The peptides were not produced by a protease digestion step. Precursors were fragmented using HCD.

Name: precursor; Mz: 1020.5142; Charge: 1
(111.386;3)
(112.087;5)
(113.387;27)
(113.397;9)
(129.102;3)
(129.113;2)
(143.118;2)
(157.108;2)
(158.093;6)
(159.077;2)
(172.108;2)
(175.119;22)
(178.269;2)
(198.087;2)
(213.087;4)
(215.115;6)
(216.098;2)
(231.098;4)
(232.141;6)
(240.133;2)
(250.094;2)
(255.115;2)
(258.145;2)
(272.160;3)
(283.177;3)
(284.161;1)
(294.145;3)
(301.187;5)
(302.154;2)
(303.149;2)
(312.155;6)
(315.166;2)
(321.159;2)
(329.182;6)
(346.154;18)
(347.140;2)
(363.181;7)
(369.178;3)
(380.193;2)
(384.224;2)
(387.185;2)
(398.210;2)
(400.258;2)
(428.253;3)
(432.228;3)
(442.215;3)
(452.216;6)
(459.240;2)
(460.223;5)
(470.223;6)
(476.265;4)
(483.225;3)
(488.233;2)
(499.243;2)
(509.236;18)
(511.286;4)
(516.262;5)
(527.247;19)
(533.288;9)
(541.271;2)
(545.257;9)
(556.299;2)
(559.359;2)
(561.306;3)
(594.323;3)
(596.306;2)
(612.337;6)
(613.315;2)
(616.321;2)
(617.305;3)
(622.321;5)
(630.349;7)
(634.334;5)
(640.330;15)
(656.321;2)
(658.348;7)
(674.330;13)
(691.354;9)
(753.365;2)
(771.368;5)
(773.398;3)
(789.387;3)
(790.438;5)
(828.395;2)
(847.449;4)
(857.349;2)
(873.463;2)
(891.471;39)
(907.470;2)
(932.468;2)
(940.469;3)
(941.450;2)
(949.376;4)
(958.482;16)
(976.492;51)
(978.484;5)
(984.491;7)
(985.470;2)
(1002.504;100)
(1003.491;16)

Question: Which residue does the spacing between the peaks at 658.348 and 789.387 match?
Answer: Peak-to-peak difference 131.039; matches methionine (M), residue mass 131.040.

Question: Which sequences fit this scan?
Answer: ETVGTGIMGR, probability 99%

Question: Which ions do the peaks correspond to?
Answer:
m/z 112.087: imm. R-17
m/z 129.113: imm. R
m/z 157.108: y_1-18
m/z 159.077: int(GT)
m/z 175.119: y_1
m/z 198.087: int(GTG-18)
m/z 216.098: int(GTG)
m/z 231.098: b_2
m/z 232.141: y_2
m/z 240.133: int(TVG-18)
m/z 258.145: int(TVG)
m/z 272.160: int(TGI)
m/z 302.154: int(GIM)
m/z 315.166: int(VGTG)
m/z 329.182: int(GTGI)
m/z 363.181: y_3
m/z 387.185: b_4
m/z 470.223: b_5-18
m/z 476.265: y_4
m/z 488.233: b_5
m/z 516.262: y_5-17
m/z 527.247: b_6-18
m/z 533.288: y_5
m/z 545.257: b_6
m/z 616.321: y_6-18
m/z 617.305: y_6-17
m/z 630.349: a_7
m/z 634.334: y_6
m/z 640.330: b_7-18
m/z 658.348: b_7
m/z 674.330: y_7-17
m/z 691.354: y_7
m/z 771.368: b_8-18
m/z 773.398: y_8-17
m/z 789.387: b_8
m/z 828.395: b_9-18
m/z 873.463: y_9-18
m/z 891.471: y_9
m/z 1002.504: precursor-18
m/z 1003.491: precursor-17

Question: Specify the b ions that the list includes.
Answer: b2, b4, b5, b6, b7 and b8.

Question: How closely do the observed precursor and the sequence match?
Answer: That is an error of -0.1 ppm, since the calculated m/z is 1020.5143.